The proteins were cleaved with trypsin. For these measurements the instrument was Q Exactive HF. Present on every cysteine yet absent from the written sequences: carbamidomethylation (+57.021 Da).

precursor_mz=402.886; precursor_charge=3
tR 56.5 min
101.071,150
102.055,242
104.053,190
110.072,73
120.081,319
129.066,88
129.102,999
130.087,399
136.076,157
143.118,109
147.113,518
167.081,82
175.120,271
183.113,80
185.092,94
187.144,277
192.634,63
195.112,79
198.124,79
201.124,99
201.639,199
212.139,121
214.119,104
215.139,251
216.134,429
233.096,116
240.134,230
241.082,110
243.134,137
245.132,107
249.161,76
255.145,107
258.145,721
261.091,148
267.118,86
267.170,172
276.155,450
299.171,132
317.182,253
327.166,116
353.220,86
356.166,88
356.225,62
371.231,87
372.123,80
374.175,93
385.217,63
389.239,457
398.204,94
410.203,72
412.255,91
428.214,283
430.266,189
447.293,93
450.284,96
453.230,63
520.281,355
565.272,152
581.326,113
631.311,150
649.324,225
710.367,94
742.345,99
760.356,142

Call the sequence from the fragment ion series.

The neutral mass calculated from the precursor m/z 402.886 and charge 3+ is 1205.636 Da.

We read the y series from the C-terminus, starting from water plus a proton (19.018):
y1 147.113: +128.095 = K
y2 276.155: +129.042 = E
y3 389.239: +113.084 = L/I
y4 520.281: +131.042 = M
y5 649.324: +129.043 = E
Gap from the last y ion to MH+: 557.32 = a gap, left open

b series, N-terminal residue first, counted from a proton (1.007):
b2 216.134: +215.127 = a gap that fits K + S (order open)
b3 317.182: +101.048 = T
b4 430.266: +113.084 = L/I

b 430.266 plus y 649.324 differs from the neutral mass plus two protons by 128.06 = Q

Putting the steps together: [gap 215.127]TLQEMLEK. This is not a full sequence. L is written for L/I.

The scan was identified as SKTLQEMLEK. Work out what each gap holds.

- SK: calculated 215.127, observed 215.127
Total: 1205.633 Da calculated, 1205.636 Da from the precursor.

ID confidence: near certain
What each peak is: 147.113 -> y1 | 276.155 -> y2 | 389.239 -> y3 | 520.281 -> y4 | 649.324 -> y5 | 216.134 -> b2 | 317.182 -> b3 | 430.266 -> b4 | 129.102 -> y1-H2O | 130.087 -> y1-NH3 | 258.145 -> y2-H2O | 371.231 -> y3-H2O | 631.311 -> y5-H2O | 760.356 -> y6-NH3 | 198.124 -> b2-H2O | 299.171 -> b3-H2O | 412.255 -> b4-H2O | 187.144 -> TL-CO internal | 215.139 -> TL internal | 233.096 -> EM-CO internal | 243.134 -> LE internal | 245.132 -> ML internal | 261.091 -> EM internal | 356.166 -> EML-H2O internal | 374.175 -> EML internal | 101.071 -> Imm-Q | 102.055 -> Imm-E | 104.053 -> Imm-M